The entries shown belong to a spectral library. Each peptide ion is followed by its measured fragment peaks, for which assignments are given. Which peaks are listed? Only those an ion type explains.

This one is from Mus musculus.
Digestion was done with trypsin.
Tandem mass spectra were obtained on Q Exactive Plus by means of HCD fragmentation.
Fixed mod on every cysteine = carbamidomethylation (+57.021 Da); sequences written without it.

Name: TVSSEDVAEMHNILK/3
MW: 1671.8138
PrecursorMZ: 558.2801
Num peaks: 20
129.10 415 y(1)-H2O
130.09 206 y(1)-NH3
147.11 333 y(1)
173.13 999 a(2)
183.11 44 b(2)-H2O
187.14 20 y(3)++
201.12 217 b(2)
242.19 19 y(2)-H2O
260.20 161 y(2)
332.11 58 int(SED)
419.14 134 int(SSED)
487.32 46 y(4)
496.23 17 int(MHNI)
552.27 57 prec-H2O+++
624.39 94 y(5)
755.42 81 y(6)
884.47 103 y(7)
955.50 240 y(8)
1054.58 43 y(9)
1169.60 49 y(10)
Reliability: almost certain